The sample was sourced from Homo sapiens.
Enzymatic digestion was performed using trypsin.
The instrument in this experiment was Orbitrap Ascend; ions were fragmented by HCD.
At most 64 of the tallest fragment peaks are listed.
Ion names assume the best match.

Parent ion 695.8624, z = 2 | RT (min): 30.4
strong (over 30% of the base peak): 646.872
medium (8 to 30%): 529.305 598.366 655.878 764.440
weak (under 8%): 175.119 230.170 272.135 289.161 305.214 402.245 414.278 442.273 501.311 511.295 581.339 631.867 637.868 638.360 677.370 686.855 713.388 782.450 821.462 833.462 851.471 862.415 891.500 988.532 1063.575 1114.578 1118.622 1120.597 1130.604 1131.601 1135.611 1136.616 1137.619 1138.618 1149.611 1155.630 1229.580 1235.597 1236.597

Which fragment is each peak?
175.119 [y1 +R]; 289.161 [y2 +N]; 402.245 [y3 +L]; 501.311 [y4 +V]; 598.366 [y5 +P]; 862.415 [y7 +PS[+79.9663]]; 442.273 [b1 +[+304.2071]-H]; 529.305 [b2 +S]; 272.135 [y2-NH3]; 581.339 [y5-NH3]; 764.440 [y7-H3PO4]; 851.471 [y8-H3PO4]; 511.295 [b2-H2O]; 891.500 [b6-H3PO4]; 1118.622 [b8-H3PO4]; 414.278 [a1]; 646.872 [precursor-H3PO4++]; 686.855 [precursor-H2O++]; 305.214 [intact tag]

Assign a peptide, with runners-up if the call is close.
[+304.2071]-HSPS[+79.9663]PVLNR - very high

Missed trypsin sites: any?
No, none.

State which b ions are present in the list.
b1 and b2.

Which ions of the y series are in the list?
y1, y2, y3, y4, y5 and y7.

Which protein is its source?
Spermatogenesis-associated protein 6 (SPATA6, Q9NWH7), residues 351 to 359.